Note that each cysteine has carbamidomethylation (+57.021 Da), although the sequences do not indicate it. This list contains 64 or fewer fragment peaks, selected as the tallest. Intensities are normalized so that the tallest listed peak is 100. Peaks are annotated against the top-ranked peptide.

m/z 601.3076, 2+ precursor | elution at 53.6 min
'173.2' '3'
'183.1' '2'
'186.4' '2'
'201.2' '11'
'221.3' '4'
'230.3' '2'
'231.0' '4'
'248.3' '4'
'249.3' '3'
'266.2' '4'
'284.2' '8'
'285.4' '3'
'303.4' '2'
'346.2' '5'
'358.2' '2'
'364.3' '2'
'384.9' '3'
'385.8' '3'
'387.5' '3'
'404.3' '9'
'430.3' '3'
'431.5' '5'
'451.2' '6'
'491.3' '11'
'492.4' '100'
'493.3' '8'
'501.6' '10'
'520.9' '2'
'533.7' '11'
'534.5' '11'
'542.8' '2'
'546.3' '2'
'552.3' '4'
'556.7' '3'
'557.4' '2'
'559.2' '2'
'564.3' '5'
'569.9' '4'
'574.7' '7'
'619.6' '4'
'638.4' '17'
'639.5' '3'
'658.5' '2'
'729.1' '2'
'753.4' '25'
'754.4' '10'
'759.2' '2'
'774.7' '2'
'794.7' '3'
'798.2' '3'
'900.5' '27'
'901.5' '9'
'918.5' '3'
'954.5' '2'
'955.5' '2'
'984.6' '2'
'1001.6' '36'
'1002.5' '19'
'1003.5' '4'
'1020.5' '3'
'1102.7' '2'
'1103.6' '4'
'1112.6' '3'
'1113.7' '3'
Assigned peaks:
- y2, 248.3
- y4, 404.3
- y5, 491.3
- y6, 638.4
- y7, 753.4
- y8, 900.5
- y9, 1001.6
- y9^2+, 501.6
- y10, 1102.7
- b2, 201.2
- b5, 564.3
- b9, 954.5
- y2-H2O, 230.3
- y9-NH3, 984.6
- y9-H2O^2+, 492.4
- b2-H2O, 183.1
- b3-H2O, 284.2
- b5-H2O, 546.3
- a2, 173.2
- y6 13C, 639.5
- y7 13C, 754.4
- y8 13C, 901.5
- y9 13C, 1002.5
Possible peptides:
- VTTFDFSGVTK - 99%
Modifications: none
Formula: C55H84N12O18
Calculated mass: 1200.6027 Da
Precursor error: -1.7 ppm
Share of listed intensity explained: 68%
Backbone bonds with an ion: 8 of 10
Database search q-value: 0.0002
Neutral mass: 1200.601 Da
Order not fixed by the main ion series: G8-V9, T10-K11

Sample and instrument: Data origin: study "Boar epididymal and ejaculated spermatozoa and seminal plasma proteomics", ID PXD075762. Material from Sus scrofa domesticus was analysed. Sample details: strain: Pietrain; material: epididymal spermatozoa; health: mature fertile; fraction: gel band 15; extract: SDS extraction, SDS-PAGE in-gel tryptic digest. Digested with trypsin. Data were collected with CID fragmentation on LTQ Orbitrap Velos. Expect fragment mass errors of up to 0.5 m/z.